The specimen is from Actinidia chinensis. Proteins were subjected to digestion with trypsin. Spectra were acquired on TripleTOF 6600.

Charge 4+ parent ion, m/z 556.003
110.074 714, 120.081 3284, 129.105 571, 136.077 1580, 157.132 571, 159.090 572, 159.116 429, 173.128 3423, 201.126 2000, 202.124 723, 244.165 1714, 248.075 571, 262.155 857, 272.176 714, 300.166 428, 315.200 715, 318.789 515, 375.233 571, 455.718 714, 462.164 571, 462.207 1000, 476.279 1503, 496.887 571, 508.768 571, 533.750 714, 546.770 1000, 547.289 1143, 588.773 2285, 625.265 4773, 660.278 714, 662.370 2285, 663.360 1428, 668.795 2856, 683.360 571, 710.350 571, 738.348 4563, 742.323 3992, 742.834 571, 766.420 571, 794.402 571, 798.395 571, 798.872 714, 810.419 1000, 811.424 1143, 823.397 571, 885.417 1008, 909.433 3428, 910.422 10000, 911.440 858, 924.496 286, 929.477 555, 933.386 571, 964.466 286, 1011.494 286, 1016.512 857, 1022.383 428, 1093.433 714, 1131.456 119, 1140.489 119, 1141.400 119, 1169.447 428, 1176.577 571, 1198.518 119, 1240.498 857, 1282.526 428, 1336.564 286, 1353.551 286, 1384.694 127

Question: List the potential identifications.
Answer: KSDMYLFC(cam)C(cam)SYTHNVAPK (0.99)

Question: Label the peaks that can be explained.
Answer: y2 at 244.165, y3 at 315.200, y7 at 766.420, y8 at 929.477, y9 at 1016.512, y9^2 at 508.768, y10^2 at 588.773, y11 at 1336.564, y11^2 at 668.795, y12^2 at 742.323, y13^2 at 798.872, b4 at 462.207, b5 at 625.265, b6 at 738.348, b7 at 885.417, y11-NH3^2 at 660.278, a6 at 710.350, immonium H at 110.074, immonium F at 120.081, immonium Y at 136.077

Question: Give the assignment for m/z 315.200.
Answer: The ion y3 gives the peak at m/z 315.200; it corresponds to the last 3 residues (APK), charge 1+.

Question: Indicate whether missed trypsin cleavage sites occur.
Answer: missed=1; after K1.

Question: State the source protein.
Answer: Guanosine nucleotide diphosphate dissociation inhibitor (CEY00_Acc01967, A0A2R6RXT6), residues 330 to 347; the same sequence is also encoded elsewhere (other genes: 2).